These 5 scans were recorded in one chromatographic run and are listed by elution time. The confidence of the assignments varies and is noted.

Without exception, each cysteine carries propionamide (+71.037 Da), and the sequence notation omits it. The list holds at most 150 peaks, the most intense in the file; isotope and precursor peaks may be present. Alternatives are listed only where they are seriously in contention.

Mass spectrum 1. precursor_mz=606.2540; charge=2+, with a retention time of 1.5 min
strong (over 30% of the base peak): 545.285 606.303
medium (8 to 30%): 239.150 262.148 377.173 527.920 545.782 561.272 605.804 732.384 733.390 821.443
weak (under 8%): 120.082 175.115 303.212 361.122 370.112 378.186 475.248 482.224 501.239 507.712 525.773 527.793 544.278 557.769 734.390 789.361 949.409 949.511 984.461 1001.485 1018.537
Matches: none found
Neutral mass: 1210.493 Da

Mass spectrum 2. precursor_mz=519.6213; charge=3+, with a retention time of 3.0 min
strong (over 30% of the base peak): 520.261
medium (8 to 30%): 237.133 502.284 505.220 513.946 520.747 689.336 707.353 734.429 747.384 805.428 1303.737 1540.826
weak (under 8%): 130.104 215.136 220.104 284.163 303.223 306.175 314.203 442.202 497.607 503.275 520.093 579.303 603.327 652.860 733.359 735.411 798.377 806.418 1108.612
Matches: unidentified
Neutral mass: 1555.842 Da

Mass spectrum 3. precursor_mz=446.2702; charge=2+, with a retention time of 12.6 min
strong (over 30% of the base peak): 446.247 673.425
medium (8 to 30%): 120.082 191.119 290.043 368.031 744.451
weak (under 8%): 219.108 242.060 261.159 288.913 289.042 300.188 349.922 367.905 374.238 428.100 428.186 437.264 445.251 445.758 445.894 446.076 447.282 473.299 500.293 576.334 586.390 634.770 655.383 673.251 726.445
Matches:
  FASLVINK (0.98)
Mods: none
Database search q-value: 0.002
Neutral mass: 890.526 Da
Residues whose order the peaks leave open: N7-K8
Annotated peaks:
immonium F	120.082
a2	191.119
b2	219.108
y2	261.159
internal SLV	300.188
y3	374.238
parent-H2O(2+)	437.264
y4	473.299
b5-H2O	500.293
y5	586.390
y6	673.425
y7-H2O	726.445
y7	744.451

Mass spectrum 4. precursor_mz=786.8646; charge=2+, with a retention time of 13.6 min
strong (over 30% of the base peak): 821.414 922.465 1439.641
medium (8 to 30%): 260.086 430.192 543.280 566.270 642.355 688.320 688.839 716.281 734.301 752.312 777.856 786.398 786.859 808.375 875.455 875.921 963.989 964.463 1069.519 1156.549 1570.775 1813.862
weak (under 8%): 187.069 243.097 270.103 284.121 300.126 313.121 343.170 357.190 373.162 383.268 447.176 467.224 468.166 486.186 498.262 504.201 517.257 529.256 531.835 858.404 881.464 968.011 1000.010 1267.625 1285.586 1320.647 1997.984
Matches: no reliable match
Neutral mass: 1571.715 Da

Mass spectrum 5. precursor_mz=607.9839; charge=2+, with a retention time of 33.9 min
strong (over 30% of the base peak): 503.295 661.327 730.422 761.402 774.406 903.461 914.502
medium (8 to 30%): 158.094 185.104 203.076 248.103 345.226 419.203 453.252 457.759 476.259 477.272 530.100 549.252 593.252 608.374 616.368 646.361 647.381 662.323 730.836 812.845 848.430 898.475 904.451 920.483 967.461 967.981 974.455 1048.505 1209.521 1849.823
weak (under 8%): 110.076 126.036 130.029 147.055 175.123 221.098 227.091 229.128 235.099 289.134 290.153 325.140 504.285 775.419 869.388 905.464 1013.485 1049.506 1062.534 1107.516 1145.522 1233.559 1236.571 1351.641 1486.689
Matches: not identified
Neutral mass: 1213.953 Da

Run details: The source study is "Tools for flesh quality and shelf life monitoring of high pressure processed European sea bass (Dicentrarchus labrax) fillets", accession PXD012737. organism=Dicentrarchus labrax. Recorded for this sample: run type: pooled QC. Protein cleavage by trypsin. Data acquired on TripleTOF 5600.